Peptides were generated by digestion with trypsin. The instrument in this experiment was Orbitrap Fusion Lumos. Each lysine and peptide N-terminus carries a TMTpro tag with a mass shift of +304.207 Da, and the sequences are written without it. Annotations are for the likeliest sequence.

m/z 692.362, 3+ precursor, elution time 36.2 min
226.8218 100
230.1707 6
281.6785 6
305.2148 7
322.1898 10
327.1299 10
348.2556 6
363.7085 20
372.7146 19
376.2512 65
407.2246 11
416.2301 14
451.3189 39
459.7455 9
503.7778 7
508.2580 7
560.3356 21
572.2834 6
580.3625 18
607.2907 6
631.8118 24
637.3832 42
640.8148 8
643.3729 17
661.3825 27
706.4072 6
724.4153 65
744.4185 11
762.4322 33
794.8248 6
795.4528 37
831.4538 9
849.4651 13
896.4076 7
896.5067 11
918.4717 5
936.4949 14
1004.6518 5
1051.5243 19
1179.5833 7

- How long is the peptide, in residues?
  15 amino acid residues.

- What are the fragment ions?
  451.3189: y1 +K
580.3625: y2 +E
637.3832: y3 +G
724.4153: y4 +S
795.4528: y5 +A
896.5067: y6 +T
376.2512: b1 +A
560.3356: b3 +PS
661.3825: b4 +T
762.4322: b5 +T
849.4651: b6 +S
936.4949: b7 +S
1051.5243: b8 +D
1179.5833: b9 +Q
281.6785: y2-H2O^2
706.4072: y4-H2O
503.7778: y7-H2O^2
643.3729: b4-H2O
744.4185: b5-H2O
831.4538: b6-H2O
348.2556: a1
305.2148: intact tag

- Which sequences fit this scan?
  1) APSTTSSDQTASGEK 0.99

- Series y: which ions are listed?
  y1, y2, y3, y4, y5 and y6.

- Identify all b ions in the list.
  b1, b3, b4, b5, b6, b7, b8 and b9.

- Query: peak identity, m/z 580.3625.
  The annotation at m/z 580.3625 is y2, which stands for the last 2 residues (EK), charge 1+.

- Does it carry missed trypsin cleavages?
  None present.